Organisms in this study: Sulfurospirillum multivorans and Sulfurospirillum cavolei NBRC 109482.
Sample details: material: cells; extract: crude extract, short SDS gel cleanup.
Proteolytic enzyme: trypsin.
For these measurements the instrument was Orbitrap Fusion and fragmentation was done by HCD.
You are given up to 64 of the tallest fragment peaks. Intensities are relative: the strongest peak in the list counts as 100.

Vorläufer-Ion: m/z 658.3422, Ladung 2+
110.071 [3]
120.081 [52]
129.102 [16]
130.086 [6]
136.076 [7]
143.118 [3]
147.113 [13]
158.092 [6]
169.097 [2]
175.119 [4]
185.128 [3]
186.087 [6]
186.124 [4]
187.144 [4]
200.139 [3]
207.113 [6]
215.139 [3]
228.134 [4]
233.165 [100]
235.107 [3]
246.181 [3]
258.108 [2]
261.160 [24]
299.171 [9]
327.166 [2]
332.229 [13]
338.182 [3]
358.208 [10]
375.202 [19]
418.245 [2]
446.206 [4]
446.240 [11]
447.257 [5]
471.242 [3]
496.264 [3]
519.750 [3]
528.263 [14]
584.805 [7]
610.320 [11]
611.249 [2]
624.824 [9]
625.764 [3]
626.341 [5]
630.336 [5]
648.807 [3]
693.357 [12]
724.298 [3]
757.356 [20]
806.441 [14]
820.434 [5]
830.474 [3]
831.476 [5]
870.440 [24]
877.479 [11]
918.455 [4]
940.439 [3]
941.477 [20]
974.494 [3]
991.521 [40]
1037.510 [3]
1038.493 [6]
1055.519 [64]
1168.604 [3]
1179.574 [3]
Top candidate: FINALM[+15.9949]YDGKK (confidence 99%)
Modified residues: oxidation on M6
Elemental formula: C60H94N14O17S
Calculated mass: 1314.6642 Da
Explained intensity: 85%
Backbone bonds with an ion: 9 of 10
Taxon: Sulfurospirillum multivorans
Measured neutral mass: 1314.670 Da
Residues whose order the peaks leave open: G9-K10
Marked peaks: 120.081 immonium F | 129.102 y1-H2O | 130.086 y1-NH3 | 136.076 immonium Y | 147.113 y1 | 158.092 NA-CO internal | 185.128 AL internal | 186.087 NA internal | 186.124 GK internal | 200.139 IN-CO internal | 228.134 IN internal | 233.165 a2 | 261.160 b2 | 299.171 INA internal | 332.229 y3 | 375.202 b3 | 418.245 a4 | 446.206 NALM[+15.9949] internal | 446.240 b4 | 447.257 y4 | 471.242 y8++ | 496.264 y9-CH4SO++ | 519.750 y9-NH3++ | 528.263 y9++ | 584.805 y10++ | 610.320 y5 | 626.341 precursor-CH4SO++ | 693.357 y6-CH4SO | 757.356 y6 | 806.441 y7-CH4SO | 870.440 y7 | 877.479 y8-CH4SO | 941.477 y8 | 991.521 y9-CH4SO | 1037.510 y9-H2O | 1038.493 y9-NH3 | 1055.519 y9 | 1168.604 y10